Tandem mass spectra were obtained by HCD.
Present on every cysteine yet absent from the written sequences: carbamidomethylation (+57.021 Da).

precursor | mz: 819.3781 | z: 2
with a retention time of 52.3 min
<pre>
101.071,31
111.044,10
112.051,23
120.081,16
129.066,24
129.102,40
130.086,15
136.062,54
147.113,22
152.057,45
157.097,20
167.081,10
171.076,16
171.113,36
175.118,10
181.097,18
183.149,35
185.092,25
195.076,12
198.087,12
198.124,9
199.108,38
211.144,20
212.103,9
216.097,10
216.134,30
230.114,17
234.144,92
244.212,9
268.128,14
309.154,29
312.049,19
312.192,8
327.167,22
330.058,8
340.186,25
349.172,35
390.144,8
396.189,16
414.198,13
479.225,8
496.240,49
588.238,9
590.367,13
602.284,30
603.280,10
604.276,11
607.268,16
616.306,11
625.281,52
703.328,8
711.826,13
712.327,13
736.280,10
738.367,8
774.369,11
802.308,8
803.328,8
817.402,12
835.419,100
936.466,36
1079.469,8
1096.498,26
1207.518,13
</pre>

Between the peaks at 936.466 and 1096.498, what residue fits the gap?
Delta = 160.032; match: cysteine (C) with carbamidomethylation (residue mass 160.031).

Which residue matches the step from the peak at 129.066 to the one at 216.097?
The step is 87.031; serine (S) has residue mass 87.032 and matches it.

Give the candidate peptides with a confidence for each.
GASPTQCTPIEFDSK
Confidence: 99%

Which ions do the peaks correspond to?
147.113 -> y(1), 234.144 -> y(2), 349.172 -> y(3), 496.240 -> y(4), 625.281 -> y(5), 738.367 -> y(6), 835.419 -> y(7), 936.466 -> y(8), 1096.498 -> y(9), 711.826 -> y(12)++, 129.066 -> b(2), 216.097 -> b(3), 414.198 -> b(5), 803.328 -> b(8), 129.102 -> y(1)-H2O, 130.086 -> y(1)-NH3, 216.134 -> y(2)-H2O, 607.268 -> y(5)-H2O, 817.402 -> y(7)-H2O, 1079.469 -> y(9)-NH3, 198.087 -> b(3)-H2O, 396.189 -> b(5)-H2O, 101.071 -> a(2), 157.097 -> int. SP-CO, 167.081 -> int. SP-H2O, 171.113 -> int. PT-CO, 181.097 -> int. PT-H2O, 183.149 -> int. PI-CO, 185.092 -> int. SP, 199.108 -> int. PT, 211.144 -> int. PI, 212.103 -> int. TQ-H2O, 230.114 -> int. TQ, 309.154 -> int. PTQ-H2O, 312.192 -> int. TPI, 327.167 -> int. PTQ, 340.186 -> int. PIE, 390.144 -> int. TQC, 602.284 -> int. PIEFD, 120.081 -> Imm-F, 712.327 -> y(12)++ M+1

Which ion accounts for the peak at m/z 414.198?
At m/z 414.198: b(5), corresponding to the first 5 residues (GASPT), charge 1+.